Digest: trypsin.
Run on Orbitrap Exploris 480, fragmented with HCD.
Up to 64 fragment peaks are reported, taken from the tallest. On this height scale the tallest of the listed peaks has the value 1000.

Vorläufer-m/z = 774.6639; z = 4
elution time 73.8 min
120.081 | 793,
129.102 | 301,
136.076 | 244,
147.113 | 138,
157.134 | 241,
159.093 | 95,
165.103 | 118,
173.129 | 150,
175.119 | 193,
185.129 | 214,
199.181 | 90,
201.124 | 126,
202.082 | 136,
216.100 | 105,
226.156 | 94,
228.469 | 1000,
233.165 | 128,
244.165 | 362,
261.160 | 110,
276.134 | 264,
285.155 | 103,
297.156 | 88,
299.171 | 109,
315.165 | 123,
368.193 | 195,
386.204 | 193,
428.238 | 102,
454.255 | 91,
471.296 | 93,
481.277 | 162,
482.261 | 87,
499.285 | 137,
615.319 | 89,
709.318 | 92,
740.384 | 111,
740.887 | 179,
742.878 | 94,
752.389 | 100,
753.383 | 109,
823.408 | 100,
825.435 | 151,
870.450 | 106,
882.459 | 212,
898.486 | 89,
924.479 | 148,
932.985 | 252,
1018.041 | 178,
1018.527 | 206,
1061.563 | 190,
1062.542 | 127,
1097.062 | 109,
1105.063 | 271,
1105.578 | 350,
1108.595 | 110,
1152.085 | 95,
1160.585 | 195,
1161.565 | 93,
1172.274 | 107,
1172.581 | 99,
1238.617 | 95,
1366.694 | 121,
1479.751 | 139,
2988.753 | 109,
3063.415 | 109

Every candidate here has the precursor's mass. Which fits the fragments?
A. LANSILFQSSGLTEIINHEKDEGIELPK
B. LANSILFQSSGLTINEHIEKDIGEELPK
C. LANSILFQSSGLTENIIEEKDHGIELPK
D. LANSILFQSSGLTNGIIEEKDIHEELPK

The peptide is LANSILFQSSGLTNGIIEEKDIHEELPK (D). Matched b and y ion counts: 11 for A, 11 for B, 12 for C and 17 for D.

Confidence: 99%
Annotated peaks: 147.113 = y1; 244.165 = y2; 752.389 = y6; 1108.595 = y9; 1366.694 = y11; 1479.751 = y12; 740.384 = y12 2+; 825.435 = y14 2+; 882.459 = y15 2+; 932.985 = y16 2+; 1018.041 = y18 2+; 1105.063 = y20 2+; 185.129 = b2; 299.171 = b3; 386.204 = b4; 499.285 = b5; 1061.563 = b10; 129.102 = y1-H2O; 226.156 = y2-H2O; 924.479 = y16-NH3 2+; 1160.585 = y21-NH3 2+; 368.193 = b4-H2O; 481.277 = b5-H2O; 482.261 = b5-NH3; 157.134 = a2; 173.129 = int. SI-CO; 201.124 = int. SI; 202.082 = int. NS; 233.165 = int. LF-CO; 261.160 = int. LF; 276.134 = int. FQ; 285.155 = int. NGI; 297.156 = int. NSI-H2O; 315.165 = int. NSI; 120.081 = F immonium; 740.887 = y12 2+ iso1